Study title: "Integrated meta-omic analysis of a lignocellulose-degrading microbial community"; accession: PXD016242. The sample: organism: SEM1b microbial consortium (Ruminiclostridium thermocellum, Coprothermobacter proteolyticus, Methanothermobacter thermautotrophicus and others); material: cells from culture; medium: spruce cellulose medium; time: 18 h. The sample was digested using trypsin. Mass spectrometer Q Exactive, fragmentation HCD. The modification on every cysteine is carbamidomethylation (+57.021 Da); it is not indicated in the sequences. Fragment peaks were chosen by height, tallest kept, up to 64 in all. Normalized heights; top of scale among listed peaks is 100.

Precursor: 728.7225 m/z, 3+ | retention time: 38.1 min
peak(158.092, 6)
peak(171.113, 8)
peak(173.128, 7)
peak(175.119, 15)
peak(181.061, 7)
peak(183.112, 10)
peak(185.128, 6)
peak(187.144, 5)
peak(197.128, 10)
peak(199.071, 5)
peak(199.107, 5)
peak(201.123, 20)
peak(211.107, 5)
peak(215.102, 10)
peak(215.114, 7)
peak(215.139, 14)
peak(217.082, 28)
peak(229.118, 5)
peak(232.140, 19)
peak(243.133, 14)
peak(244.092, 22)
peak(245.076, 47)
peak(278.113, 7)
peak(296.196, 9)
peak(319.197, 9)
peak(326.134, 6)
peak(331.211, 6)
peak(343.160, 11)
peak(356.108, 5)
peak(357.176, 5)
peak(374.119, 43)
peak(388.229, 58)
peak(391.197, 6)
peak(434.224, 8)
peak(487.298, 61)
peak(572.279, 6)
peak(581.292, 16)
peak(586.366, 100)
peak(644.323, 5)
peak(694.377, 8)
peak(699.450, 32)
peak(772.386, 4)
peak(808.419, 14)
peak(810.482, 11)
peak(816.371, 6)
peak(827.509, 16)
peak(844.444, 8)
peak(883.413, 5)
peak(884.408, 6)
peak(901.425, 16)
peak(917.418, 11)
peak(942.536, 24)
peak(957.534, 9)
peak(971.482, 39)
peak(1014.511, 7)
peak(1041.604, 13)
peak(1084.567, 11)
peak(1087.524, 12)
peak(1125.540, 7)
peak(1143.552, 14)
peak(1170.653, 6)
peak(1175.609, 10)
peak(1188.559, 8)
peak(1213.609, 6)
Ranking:
* VTLTNDQELEVDQIVVGVGR (confident)
Mods: none; Error: +1.0 ppm; Explained intensity: 62%; Bond coverage: 15 of 19; Neutral mass: 2183.146 Da
Annotated peaks:
y1 +R	175.119
y2 +G	232.140
y3 +V	331.211
y4 +G	388.229
y5 +V	487.298
y6 +V	586.366
y7 +I	699.450
y8 +Q	827.509
y9 +D	942.536
y10 +V	1041.604
y11 +E	1170.653
b2 +VT	201.123
b6	644.323
b7 +Q	772.386
b8 +E	901.425
b9 +L	1014.511
b10 +E	1143.552
y1-NH3	158.092
y2-NH3	215.114
y8-NH3	810.482
b2-H2O	183.112
b3-H2O	296.196
b8-H2O	883.413
b10-H2O	1125.540
a2	173.128
int TL-CO	187.144
int TL-H2O	197.128
int EV-H2O	211.107
int VD	215.102
int TL	215.139
int EV	229.118
int EL	243.133
int DQ	244.092
int VDQ	343.160
int DQI	357.176
b8-H2O isotope	884.408